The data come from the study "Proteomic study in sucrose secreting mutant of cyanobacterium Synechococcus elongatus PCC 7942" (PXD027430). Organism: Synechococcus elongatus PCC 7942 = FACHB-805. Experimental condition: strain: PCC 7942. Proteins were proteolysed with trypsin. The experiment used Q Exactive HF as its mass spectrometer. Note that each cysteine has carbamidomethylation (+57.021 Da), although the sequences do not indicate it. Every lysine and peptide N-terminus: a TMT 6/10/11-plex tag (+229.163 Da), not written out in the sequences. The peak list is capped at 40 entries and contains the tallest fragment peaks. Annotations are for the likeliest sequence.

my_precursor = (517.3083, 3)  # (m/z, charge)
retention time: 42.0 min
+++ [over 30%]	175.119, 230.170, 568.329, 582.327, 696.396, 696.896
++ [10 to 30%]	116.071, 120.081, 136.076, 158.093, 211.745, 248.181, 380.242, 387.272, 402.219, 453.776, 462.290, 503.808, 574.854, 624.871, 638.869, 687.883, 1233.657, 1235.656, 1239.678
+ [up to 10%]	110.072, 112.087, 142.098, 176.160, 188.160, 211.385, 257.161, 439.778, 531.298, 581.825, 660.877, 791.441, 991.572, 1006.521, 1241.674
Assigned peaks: R-NH3 immonium at 112.087; F immonium at 120.081; y1-NH3+ at 158.093; y1+ at 175.119; tag ion at 230.170; y2-NH3+ at 257.161; b3++ at 380.242; y3+ at 387.272; b2+ at 402.219; b4++ at 453.776; y7++ at 574.854; b6++ at 582.327; b7++ at 638.869; y6+ at 791.441
Top candidate: GDKFQELVR
P(correct): 0.99
Mods: only the fixed ones
Elemental formula: C64[13C]8H118N16[15N]2O19
Calculated mass: 1548.9030 Da
Precursor mass error: +0.1 ppm
Cleavages seen: 6 of 8
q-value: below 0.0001
From protein: Elongation factor Ts (tsf, Q31K58)
Organism: Synechococcus elongatus
Neutral mass: 1548.903 Da
Order not fixed by the main ion series: G1-D2, Q5-E6